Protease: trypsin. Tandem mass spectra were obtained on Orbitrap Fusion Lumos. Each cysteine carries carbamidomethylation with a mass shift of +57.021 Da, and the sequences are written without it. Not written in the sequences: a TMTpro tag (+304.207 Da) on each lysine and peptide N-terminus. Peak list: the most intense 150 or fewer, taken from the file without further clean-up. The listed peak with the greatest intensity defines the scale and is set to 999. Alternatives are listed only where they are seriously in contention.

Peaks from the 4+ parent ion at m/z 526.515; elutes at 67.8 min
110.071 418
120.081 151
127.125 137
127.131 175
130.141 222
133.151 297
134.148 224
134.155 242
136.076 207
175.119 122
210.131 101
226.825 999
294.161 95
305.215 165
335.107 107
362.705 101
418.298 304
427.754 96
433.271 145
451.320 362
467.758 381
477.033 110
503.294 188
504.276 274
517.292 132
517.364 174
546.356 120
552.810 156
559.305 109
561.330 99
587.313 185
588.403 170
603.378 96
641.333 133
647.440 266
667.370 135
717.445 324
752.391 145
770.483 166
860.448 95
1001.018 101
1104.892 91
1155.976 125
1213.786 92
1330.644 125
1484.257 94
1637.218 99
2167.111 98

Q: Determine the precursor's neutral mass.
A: Neutral mass: 2102.031 Da; formula: (m/z − 1.00728) × 4.

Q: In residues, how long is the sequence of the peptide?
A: Number of residues: 14.

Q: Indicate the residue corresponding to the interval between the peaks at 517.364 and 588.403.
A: They sit 71.039 apart, and that matches alanine (A) (residue mass 71.037).

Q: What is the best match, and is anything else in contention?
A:
- LVAEHFDWCHTIDR 99%

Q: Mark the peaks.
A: imm(H) = 110.071 | imm(F) = 120.081 | reporter ion = 127.125 | reporter ion = 127.131 | reporter ion = 130.141 | reporter ion = 133.151 | reporter ion = 134.148 | reporter ion = 134.155 | y1+ = 175.119 | cleaved tag = 305.215 | b1+ = 418.298 | b5++ = 427.754 | y4+ = 504.276 | b2+ = 517.364 | b3+ = 588.403 | y5+ = 641.333 | b4+ = 717.445